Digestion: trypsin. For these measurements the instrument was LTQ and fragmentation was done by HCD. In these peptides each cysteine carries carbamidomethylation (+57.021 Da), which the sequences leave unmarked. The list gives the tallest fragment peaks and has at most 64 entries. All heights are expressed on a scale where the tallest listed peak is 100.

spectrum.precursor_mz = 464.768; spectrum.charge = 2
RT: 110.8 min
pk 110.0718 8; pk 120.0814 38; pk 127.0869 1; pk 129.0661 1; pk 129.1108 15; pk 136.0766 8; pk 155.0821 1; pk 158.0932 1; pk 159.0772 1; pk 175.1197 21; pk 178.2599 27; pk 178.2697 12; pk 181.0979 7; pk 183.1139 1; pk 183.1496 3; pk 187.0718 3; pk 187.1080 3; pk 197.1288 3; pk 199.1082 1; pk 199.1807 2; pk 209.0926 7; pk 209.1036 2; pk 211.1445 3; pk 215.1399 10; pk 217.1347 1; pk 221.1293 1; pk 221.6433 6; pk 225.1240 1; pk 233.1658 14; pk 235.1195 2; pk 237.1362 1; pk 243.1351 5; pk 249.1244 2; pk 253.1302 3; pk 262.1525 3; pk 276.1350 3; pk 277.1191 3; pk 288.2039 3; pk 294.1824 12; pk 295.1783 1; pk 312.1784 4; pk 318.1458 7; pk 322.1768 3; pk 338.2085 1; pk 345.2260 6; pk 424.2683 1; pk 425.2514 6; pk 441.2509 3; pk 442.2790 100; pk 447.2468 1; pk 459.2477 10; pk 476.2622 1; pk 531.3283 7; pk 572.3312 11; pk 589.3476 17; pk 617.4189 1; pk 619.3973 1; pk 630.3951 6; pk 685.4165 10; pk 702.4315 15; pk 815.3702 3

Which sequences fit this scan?
EPLFPGIR
ID confidence: 0.99

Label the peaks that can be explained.
mz,ion
442.28,y4
120.08,immonium F
175.12,y1
589.35,y5
702.43,y6
209.09,b2-H2O
221.64,y4^2
425.25,y4-NH3
345.23,y3
183.15,internal PL-CO
288.20,y2
322.18,b3-H2O
211.14,internal PL
155.08,internal PG
199.11,a2
127.09,internal PG-CO
295.18,y5^2
158.09,y1-NH3
424.27,y4-H2O

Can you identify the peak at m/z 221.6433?
The peak at m/z 221.6433 belongs to y4^2, i.e. the last 4 residues (PGIR), charge 2+.

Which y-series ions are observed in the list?
y1, y2, y3, y4, y5 and y6.

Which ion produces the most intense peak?
The signal at m/z 442.2790 corresponds to y4, namely the last 4 residues (PGIR), charge 1+.